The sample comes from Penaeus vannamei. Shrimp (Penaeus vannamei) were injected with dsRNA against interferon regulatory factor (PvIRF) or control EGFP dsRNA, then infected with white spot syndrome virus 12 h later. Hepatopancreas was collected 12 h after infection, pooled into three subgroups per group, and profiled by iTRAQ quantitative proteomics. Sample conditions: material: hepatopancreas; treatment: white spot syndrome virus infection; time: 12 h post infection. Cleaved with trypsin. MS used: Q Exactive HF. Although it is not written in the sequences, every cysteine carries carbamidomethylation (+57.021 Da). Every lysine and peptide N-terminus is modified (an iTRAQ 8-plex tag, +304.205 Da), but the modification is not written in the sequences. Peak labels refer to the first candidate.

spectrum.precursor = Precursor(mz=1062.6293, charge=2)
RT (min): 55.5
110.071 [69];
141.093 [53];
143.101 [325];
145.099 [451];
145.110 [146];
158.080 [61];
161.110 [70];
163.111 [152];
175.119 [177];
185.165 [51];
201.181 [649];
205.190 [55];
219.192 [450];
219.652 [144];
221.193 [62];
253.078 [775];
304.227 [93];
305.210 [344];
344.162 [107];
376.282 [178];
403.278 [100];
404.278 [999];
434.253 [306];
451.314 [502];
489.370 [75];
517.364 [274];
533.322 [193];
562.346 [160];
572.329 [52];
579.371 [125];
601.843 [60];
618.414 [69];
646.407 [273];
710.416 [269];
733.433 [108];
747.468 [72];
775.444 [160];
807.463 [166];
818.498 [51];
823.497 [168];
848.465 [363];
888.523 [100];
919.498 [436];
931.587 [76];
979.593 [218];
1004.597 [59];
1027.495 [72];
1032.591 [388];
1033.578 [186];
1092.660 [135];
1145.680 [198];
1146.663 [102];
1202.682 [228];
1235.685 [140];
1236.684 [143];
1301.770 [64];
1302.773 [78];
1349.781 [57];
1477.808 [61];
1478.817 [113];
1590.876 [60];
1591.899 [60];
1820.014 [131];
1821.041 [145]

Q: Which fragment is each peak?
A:
451.314 y1
579.371 y2
710.416 y3
823.497 y4
979.593 y6
1092.660 y7
404.278 b1
517.364 b2
646.407 b3
733.433 b4
848.465 b5
919.498 b6
1032.591 b7
1145.680 b8
1202.682 b9
1301.770 b10
562.346 y2-NH3
1590.876 y12-NH3
376.282 a1
489.370 a2
618.414 a3
305.210 intact tag
1302.773 b10 isotope

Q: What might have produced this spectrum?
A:
#1 VLESDALIGVIMQK, probability 99%

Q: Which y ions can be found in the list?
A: y1, y2, y3, y4, y6 and y7.

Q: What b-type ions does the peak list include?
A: b1, b2, b3, b4, b5, b6, b7, b8, b9 and b10.

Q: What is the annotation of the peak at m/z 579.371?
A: The annotation at m/z 579.371 is y2, which stands for the last 2 residues (QK), charge 1+.